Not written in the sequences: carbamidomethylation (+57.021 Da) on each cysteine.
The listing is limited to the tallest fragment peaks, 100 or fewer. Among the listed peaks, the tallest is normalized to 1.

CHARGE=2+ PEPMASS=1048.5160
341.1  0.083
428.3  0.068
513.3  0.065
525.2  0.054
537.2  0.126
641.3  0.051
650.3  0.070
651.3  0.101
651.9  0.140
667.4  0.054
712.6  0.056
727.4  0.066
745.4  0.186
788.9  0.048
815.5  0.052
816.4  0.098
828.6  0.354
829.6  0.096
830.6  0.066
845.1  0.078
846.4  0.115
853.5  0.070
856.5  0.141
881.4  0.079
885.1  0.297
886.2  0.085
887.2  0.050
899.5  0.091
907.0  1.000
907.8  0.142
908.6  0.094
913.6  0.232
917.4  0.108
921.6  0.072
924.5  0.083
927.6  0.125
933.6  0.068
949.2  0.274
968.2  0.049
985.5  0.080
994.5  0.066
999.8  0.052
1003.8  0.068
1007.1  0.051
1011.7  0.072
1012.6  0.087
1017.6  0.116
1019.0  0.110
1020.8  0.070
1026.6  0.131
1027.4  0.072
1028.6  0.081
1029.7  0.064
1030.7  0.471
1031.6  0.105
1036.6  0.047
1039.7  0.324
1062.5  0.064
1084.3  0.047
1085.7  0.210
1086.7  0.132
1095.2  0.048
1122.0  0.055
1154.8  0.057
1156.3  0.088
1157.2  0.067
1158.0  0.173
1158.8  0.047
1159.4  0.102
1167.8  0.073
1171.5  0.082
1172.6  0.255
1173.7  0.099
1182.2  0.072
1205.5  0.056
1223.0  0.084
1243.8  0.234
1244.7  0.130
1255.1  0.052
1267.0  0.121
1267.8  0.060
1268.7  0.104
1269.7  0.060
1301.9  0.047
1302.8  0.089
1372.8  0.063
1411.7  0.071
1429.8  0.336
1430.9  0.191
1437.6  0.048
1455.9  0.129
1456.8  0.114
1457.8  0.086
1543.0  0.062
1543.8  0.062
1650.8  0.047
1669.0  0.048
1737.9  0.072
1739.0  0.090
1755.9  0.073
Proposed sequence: QAAGPELGEASGTAGSAAAASPPK
ID confidence: 99%
Modifications: none | Theoretical neutral mass: 2095.0182 Da | Precursor mass error: -0.3 ppm | Matched intensity: 40% | Backbone bonds with an ion: 16 of 23 | Source protein: Uncharacterized protein (CHLRE_01g027600v5, A0A2K3E6N7) | Residues: 952-975 | Species: Chlamydomonas reinhardtii | Residues whose order the peaks leave open: Q1-A2, P5-E6, G15-S16, P22-K24
Marked peaks:
  428.3 y4
  641.3 y7
  712.6 y8
  856.5 y10
  927.6 y11
  1028.6 y12
  1085.7 y13
  1172.6 y14
  1243.8 y15
  1372.8 y16
  1429.8 y17
  1543.0 y18
  885.1 y20^2
  913.6 y21^2
  949.2 y22^2
  667.4 b7
  853.5 b9
  924.5 b10
  1455.9 b17
  1669.0 b20
  1755.9 b21
  1154.8 y14-18
  537.2 b6-17
  650.3 b7-17
  994.5 b11-17
  1650.8 b20-18
  1737.9 b21-18
  1039.7 precursor-18^2
  1029.7 y12 13C
  1086.7 y13 13C
  1173.7 y14 13C
  1244.7 y15 13C
  1430.9 y17 13C
  1456.8 b17 13C
  1543.8 y18 13C

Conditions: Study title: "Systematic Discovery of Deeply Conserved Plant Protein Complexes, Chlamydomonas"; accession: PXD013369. The analysed material came from Chlamydomonas reinhardtii. Sample details: run type: fraction series; strain: UTEX 2337 (cell wall-less); material: whole cells; extract: nuclear extract (CelLytic PN kit); method: size exclusion fractionation (BioSep-SEC-s4000), Orbitrap Fusion; fraction: 27. The protease used was trypsin. Fragment masses are of low resolution, good to about 0.5 m/z.